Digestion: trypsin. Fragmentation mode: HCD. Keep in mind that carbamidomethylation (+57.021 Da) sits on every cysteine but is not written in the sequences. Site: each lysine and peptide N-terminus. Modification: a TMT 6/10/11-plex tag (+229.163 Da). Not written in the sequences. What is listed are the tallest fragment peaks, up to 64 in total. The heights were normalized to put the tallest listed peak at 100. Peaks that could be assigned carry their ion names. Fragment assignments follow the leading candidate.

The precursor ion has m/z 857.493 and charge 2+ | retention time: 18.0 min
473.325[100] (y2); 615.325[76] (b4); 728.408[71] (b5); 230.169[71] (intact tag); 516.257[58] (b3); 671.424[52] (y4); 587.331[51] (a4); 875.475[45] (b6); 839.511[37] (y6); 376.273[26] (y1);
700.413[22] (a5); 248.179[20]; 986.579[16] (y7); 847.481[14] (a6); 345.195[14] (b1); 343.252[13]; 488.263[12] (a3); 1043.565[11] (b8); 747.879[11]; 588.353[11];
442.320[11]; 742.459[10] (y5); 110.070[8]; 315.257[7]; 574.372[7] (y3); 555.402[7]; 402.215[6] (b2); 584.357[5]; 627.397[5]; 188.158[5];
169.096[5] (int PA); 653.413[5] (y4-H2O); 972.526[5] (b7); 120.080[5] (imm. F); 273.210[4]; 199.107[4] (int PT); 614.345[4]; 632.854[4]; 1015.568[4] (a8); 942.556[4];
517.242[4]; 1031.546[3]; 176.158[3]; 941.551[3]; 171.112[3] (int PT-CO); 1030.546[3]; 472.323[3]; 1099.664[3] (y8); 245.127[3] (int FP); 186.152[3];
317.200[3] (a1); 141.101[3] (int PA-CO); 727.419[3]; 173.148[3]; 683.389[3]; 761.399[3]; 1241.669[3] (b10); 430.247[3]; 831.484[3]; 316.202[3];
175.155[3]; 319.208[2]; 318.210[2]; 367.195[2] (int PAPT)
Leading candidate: DGNVIFPAPTPK
Confidence in the match: 99%
Mods: only the fixed ones | Backbone bonds with an ion: 11 of 11 | Precursor neutral mass: 1712.971 Da | Order taken from the database: none